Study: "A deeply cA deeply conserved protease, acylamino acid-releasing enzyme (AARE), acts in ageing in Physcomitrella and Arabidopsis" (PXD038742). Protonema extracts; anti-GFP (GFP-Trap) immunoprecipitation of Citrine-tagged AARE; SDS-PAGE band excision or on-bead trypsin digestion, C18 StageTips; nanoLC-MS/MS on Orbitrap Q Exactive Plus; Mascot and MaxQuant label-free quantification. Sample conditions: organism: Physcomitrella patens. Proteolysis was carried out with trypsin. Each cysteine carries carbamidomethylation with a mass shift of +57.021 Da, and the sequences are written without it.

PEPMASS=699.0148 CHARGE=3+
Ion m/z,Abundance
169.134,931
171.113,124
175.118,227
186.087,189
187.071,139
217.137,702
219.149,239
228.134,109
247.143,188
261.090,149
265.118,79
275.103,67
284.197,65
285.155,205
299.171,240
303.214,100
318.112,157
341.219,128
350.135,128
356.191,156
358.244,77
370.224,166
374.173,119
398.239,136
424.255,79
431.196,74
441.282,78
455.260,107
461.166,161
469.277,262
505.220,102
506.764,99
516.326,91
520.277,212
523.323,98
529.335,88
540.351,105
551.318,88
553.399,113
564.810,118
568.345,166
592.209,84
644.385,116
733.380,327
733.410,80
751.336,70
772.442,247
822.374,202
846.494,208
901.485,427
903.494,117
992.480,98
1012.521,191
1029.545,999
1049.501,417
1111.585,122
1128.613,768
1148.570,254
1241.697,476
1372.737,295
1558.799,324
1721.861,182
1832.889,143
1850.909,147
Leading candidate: LMEYGEMLVQEQQNVKR
Match confidence: 99%
Modifications: none
Formula: C89H147N25O29S2
From protein: Ribulose bisphosphate carboxylase/oxygenase activase, chloroplastic (LOC112286590, A9TBP0)
Location: 393-409
Residues the ladder does not order: L1-M2, G5-E6, N14-V15
Fragment assignments: 175.118 -> y1, 187.071 -> GE internal, 217.137 -> a2, 228.134 -> VQ internal, 261.090 -> ME internal, 303.214 -> y2, 318.112 -> GEM internal, 341.219 -> LVQ internal, 350.135 -> EYG internal, 374.173 -> b3, 431.196 -> GEML internal, 506.764 -> y8-NH3++, 516.326 -> y4, 564.810 -> y9++, 644.385 -> y5, 772.442 -> y6, 901.485 -> y7, 1012.521 -> y8-NH3, 1029.545 -> y8, 1111.585 -> y9-NH3, 1128.613 -> y9, 1241.697 -> y10, 1372.737 -> y11, 1558.799 -> y13, 1721.861 -> y14, 1832.889 -> y15-H2O, 1850.909 -> y15